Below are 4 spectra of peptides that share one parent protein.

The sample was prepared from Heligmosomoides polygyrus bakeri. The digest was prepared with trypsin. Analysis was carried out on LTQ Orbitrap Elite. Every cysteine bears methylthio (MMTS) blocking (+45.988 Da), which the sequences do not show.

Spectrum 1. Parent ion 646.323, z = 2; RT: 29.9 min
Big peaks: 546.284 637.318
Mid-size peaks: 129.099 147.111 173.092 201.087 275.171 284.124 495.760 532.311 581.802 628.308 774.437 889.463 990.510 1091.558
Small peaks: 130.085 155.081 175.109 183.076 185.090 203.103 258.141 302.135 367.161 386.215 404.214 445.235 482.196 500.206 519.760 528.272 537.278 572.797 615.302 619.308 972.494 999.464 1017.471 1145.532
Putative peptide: EATTDELKEQK
Reliability: almost certain, 99%
Peak assignments: y1-NH3 130.085 | y1 147.111 | a2 173.092 | internal TT-CO 175.109 | b2-H2O 183.076 | internal TT-H2O 185.090 | b2 201.087 | internal TT 203.103 | y2-NH3 258.141 | y2 275.171 | b3-H2O 284.124 | b3 302.135 | y3 404.214 | y7^2 445.235 | y8^2 495.760 | y4 532.311 | y9-H2O^2 537.278 | y9^2 546.284 | y10-H2O^2 572.797 | y10^2 581.802 | prec-H2O^2 637.318 | y6 774.437 | y7 889.463 | y8-H2O 972.494 | y8 990.510 | b9-H2O 999.464 | b9 1017.471 | y9 1091.558 | b10 1145.532

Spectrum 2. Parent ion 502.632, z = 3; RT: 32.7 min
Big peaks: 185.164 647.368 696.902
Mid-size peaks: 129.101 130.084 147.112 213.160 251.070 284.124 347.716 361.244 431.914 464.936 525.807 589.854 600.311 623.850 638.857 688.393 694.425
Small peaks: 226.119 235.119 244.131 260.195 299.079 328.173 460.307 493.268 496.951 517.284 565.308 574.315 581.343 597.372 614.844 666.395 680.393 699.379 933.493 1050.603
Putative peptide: IVDKNNKPHVTLK
Reliability: almost certain, 99%
Peak assignments: y1-H2O 129.101 | y1 147.112 | a2 185.164 | b2 213.160 | internal PH 235.119 | internal DK 244.131 | y2 260.195 | y6^2 347.716 | y3 361.244 | y11^3 431.914 | y12^3 464.936 | prec-NH3^3 496.951 | y9^2 525.807 | y10-NH3^2 581.343 | y10^2 589.854 | y5 597.372 | b11-H2O^2 614.844 | b11^2 623.850 | y11-NH3^2 638.857 | y11^2 647.368 | b12^2 680.393 | y12-NH3^2 688.393 | y6 694.425 | y12^2 696.902 | y9 1050.603

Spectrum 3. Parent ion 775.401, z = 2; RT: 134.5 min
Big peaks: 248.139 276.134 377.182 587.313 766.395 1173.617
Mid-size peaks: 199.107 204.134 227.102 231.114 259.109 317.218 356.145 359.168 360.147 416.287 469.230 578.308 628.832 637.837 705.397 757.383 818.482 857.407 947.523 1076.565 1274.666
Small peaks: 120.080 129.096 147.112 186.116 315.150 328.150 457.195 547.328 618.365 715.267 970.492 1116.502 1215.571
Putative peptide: QFTPEEISAMVLGK
Reliability: almost certain, 99%
Peak assignments: imm. F 120.080 | y1 147.112 | internal TP 199.107 | y2 204.134 | internal PE 227.102 | a2 248.139 | b2-NH3 259.109 | b2 276.134 | y3 317.218 | internal TPE 328.150 | internal PEE 356.145 | b3-H2O 359.168 | b3 377.182 | y4 416.287 | internal TPEE 457.195 | internal PEEI 469.230 | y5 547.328 | y11-H2O^2 578.308 | y11^2 587.313 | y6 618.365 | y12-H2O^2 628.832 | y12^2 637.837 | y7 705.397 | prec-H2O^2 766.395 | y8 818.482 | y9 947.523 | y10 1076.565 | b10-H2O 1116.502 | y11 1173.617 | b11-H2O 1215.571 | y12 1274.666

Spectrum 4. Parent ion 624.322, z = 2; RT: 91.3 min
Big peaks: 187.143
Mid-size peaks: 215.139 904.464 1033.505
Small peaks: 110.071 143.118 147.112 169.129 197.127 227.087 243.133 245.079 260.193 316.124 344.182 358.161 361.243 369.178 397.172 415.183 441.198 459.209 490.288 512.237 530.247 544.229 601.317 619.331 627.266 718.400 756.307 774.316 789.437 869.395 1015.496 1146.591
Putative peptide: TLEDAVEETIK
Reliability: almost certain, 99%
Peak assignments: y1 147.112 | a2 187.143 | b2-H2O 197.127 | b2 215.139 | internal LE 243.133 | internal ED 245.079 | b3 344.182 | internal LED 358.161 | y3 361.243 | internal EDAV 415.183 | b4-H2O 441.198 | b4 459.209 | y4 490.288 | b5-H2O 512.237 | b5 530.247 | y5-H2O 601.317 | y5 619.331 | y6 718.400 | y7 789.437 | b8-H2O 869.395 | y8 904.464 | y9-H2O 1015.496 | y9 1033.505 | y10 1146.591

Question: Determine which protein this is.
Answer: Heat shock protein 70 (HPBE_LOCUS7142, A0A183FJF4).

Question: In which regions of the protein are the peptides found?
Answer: IVDKNNKPHVTLK (149-161), QFTPEEISAMVLGK (168-181), TLEDAVEETIK (622-632), EATTDELKEQK (639-649).

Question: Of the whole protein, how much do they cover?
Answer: They account for 49 of the protein's 711 residues (7%).